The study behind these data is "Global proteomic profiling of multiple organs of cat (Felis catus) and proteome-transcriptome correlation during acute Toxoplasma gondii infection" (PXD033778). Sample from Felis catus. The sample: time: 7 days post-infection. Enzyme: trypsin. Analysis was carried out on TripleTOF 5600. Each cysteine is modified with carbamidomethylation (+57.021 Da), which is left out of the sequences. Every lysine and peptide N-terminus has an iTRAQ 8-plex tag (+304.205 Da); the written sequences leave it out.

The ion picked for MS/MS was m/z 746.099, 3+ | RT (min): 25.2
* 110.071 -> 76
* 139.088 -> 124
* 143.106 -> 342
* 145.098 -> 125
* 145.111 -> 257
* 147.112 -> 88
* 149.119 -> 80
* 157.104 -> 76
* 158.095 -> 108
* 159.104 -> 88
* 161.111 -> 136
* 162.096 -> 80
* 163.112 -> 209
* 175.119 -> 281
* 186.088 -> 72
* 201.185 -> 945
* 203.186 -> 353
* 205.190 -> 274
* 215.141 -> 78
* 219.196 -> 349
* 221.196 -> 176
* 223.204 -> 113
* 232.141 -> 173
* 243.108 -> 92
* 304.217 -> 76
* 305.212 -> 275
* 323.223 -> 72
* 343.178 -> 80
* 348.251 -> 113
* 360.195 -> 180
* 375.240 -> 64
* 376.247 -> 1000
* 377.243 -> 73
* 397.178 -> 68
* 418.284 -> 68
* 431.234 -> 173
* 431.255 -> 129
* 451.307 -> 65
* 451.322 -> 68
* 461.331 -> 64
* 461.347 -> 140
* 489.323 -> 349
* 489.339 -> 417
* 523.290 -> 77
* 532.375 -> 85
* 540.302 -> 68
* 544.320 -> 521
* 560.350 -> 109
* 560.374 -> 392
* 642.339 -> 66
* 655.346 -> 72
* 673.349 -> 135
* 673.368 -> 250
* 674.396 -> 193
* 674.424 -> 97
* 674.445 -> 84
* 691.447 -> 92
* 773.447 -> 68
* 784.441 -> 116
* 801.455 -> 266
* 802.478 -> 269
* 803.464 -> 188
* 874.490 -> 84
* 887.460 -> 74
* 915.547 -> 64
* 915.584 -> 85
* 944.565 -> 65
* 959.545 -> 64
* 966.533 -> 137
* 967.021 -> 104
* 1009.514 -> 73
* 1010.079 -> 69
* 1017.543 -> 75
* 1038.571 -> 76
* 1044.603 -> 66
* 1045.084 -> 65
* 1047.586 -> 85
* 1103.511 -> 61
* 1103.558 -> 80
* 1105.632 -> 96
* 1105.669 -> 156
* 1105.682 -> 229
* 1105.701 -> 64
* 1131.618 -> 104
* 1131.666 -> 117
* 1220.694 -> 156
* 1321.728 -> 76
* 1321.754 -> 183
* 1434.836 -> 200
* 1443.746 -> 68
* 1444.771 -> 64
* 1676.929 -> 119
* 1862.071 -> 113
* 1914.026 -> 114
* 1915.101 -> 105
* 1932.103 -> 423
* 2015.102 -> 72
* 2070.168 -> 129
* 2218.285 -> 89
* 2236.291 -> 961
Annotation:
175.12 → y1+ +R
232.14 → y2+ +G
360.20 → y3+ +Q
431.23 → y4+ +A
544.32 → y5+ +L
673.37 → y6+ +E
1105.67 → y7+ +K
1220.69 → y8+ +D
1321.73 → y9+ +T
1434.84 → y10+ +L
1676.93 → y12+ +NQ
874.49 → y13++ +A
376.25 → b1+ +A
489.34 → b2+ +L
560.37 → b3+ +A
674.42 → b4+ +N
802.48 → b5+ +Q
915.55 → b6+ +L
1131.62 → b8+ +TD
158.10 → y1-NH3+
343.18 → y3-NH3+
655.35 → y6-H2O+
348.25 → a1+
461.33 → a2+
532.38 → a3+
2236.29 → precursor+
305.21 → intact tag
Assignment: ALANQLTDKELAQGR
Assignment confidence: near certain
Other possibilities: none found
Molecular formula: C82[13C]14H166N28[15N]2O30
Calculated monoisotopic mass: 2235.2797 Da
Explained intensity: 40%
Cleavages seen: 14 of 14
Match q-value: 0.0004
Protein: Malic enzyme (ME2, A0ABI7XDN3)
Position in protein: 497-511
Species: Felis catus
Observed mass: 2235.275 Da